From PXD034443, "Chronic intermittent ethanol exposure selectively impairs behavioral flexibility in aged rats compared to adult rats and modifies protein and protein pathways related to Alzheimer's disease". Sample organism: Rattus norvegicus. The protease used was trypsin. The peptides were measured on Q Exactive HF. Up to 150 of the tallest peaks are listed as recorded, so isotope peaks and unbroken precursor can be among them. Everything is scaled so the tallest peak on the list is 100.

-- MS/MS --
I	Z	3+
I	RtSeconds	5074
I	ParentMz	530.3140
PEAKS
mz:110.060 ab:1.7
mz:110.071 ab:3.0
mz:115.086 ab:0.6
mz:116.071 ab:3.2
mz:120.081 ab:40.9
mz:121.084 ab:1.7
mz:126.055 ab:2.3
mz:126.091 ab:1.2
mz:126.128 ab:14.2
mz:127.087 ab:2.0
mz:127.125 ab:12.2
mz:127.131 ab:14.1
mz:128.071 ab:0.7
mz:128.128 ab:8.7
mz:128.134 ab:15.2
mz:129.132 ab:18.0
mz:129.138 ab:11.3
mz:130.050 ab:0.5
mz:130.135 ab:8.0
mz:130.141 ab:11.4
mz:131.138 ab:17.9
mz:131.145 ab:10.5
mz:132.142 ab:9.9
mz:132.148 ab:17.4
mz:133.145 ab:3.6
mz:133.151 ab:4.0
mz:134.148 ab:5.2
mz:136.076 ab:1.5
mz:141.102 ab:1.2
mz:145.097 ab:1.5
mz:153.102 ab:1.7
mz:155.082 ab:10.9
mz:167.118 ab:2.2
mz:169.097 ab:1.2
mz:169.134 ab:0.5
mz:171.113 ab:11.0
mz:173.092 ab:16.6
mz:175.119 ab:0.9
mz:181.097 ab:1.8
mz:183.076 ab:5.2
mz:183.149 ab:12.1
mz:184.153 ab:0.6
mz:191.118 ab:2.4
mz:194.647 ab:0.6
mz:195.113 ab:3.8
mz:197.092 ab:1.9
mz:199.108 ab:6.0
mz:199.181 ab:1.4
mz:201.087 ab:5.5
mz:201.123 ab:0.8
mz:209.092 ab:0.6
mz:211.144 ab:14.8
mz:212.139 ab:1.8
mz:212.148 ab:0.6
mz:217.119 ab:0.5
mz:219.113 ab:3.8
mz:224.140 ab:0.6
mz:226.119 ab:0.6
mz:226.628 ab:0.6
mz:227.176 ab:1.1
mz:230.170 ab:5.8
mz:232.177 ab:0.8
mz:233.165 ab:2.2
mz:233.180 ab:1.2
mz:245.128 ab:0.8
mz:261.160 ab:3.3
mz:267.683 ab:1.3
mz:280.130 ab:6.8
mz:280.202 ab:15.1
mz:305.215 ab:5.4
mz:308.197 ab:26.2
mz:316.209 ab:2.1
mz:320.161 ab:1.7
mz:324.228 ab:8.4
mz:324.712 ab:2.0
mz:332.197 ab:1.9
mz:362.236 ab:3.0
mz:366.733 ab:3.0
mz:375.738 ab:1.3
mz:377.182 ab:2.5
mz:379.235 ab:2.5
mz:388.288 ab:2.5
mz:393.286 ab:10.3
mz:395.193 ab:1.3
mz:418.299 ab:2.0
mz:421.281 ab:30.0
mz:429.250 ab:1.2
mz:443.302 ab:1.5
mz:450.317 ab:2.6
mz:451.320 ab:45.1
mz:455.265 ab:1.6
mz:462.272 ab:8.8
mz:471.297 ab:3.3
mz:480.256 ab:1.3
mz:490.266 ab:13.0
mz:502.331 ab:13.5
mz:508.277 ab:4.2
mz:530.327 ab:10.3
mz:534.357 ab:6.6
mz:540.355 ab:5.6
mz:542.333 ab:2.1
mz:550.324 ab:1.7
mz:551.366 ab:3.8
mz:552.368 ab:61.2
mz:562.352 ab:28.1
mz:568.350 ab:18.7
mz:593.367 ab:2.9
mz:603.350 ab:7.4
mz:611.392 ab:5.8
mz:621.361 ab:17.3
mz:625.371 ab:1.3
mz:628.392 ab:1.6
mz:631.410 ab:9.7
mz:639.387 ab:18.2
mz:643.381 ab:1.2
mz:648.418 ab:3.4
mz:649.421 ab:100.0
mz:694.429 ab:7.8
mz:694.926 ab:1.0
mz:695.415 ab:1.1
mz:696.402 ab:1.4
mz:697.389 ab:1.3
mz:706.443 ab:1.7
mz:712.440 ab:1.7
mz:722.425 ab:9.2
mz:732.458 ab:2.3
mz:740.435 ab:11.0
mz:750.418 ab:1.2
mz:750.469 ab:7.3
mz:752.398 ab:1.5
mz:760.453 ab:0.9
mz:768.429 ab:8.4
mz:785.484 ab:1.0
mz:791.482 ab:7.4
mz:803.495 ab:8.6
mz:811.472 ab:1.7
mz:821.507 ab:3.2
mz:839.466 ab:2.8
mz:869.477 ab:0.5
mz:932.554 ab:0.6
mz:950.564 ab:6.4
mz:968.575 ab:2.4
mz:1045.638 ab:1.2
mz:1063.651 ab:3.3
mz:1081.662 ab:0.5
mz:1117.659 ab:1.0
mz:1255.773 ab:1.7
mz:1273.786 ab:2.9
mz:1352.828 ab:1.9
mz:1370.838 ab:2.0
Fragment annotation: y1 at 451.320; y2 at 552.368; y3 at 649.421; y4 at 750.469; y4^2 at 375.738; y5 at 821.507; y6 at 968.575; y7 at 1081.662; b2 at 201.087; b4 at 395.193; b5 at 508.277; b6 at 621.361; b7 at 768.429; b8 at 839.466; y2-H2O at 534.357; y2-H2O^2 at 267.683; y3-H2O at 631.410; y3-H2O^2 at 316.209; y4-H2O at 732.458; y4-H2O^2 at 366.733; y5-H2O at 803.495; y6-H2O at 950.564; y7-H2O at 1063.651; y9-H2O at 1273.786; y10-H2O at 1370.838; b2-H2O at 183.076; b3-H2O at 280.130; b4-H2O at 377.182; b5-H2O at 490.266; b6-H2O at 603.350; b7-H2O at 750.418; a2 at 173.092; a6 at 593.367; a7 at 740.435; a8 at 811.472; internal AP-CO at 141.102; internal PP-CO at 167.118; internal AP at 169.097; internal TP-CO at 171.113; internal TP-H2O at 181.097; internal PI-CO at 183.149; internal FA-CO at 191.118; internal PP at 195.113; internal TP at 199.108; internal II-CO at 199.181; internal PI at 211.144; internal FA at 219.113; internal II at 227.176; internal IF-CO at 233.165; internal IF at 261.160; internal PPI at 308.197; internal FAT at 320.161; internal PII at 324.228; internal IFA at 332.197; internal APPI at 379.235; internal PPII at 421.281; internal PIIF at 471.297; internal PIIFA at 542.333; internal PPIIF at 568.350; internal PPIIFA at 639.387; internal PIIFAT at 643.381; imm(F) at 120.081; whole tag at 305.215; tag reporter at 126.128; tag reporter at 127.125; tag reporter at 127.131; tag reporter at 128.128; tag reporter at 128.134; tag reporter at 129.132; tag reporter at 129.138; tag reporter at 130.135; tag reporter at 130.141; tag reporter at 131.138; tag reporter at 131.145; tag reporter at 132.142; tag reporter at 132.148; tag reporter at 133.145; tag reporter at 133.151; tag reporter at 134.148; imm(F) isotope at 121.084; internal PI-CO isotope at 184.153; internal PI isotope at 212.148
Shortlist: {"EAPPIIFATPTK[TMTpro]": "99%"}
Molecular formula: C69[13C]7H122N14[15N]2O20
Monoisotopic mass: 1587.9197 Da
Precursor error: +0.3 ppm
Cleavages seen: 9 of 11
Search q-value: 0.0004